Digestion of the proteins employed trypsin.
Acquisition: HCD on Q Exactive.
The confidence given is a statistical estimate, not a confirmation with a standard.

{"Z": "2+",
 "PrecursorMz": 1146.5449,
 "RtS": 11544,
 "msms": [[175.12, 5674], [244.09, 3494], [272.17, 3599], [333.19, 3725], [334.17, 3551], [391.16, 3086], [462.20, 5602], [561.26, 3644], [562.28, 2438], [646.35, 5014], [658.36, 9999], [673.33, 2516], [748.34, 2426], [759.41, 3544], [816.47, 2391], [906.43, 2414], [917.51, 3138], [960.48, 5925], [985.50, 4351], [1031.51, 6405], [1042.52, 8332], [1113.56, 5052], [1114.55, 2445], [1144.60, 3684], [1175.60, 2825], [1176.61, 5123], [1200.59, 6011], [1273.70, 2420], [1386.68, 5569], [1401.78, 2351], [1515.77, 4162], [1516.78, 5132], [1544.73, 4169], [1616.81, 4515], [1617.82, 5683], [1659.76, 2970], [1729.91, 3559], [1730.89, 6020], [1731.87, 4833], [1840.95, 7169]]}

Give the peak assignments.
333.19 → y2+
658.36 → y5+
759.41 → y6+
985.50 → y8+
1042.52 → y9+
1113.56 → y10+
1200.59 → y11+
1386.68 → y12+
1544.73 → y14+
1659.76 → y15+
334.17 → b3+
562.28 → b5+
748.34 → b7+
906.43 → b9+
244.09 → internal-ADG

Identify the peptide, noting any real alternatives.
LGYVEADGTWSAGPETPLDWK - 99%

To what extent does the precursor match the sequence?
Calculated m/z: 1146.5446; error: +0.3 ppm.

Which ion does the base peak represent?
At m/z 658.36: y5+, corresponding to the last 5 residues (PLDWK), charge 1+.

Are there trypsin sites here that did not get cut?
The peptide contains none.

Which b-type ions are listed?
b3, b5, b7 and b9.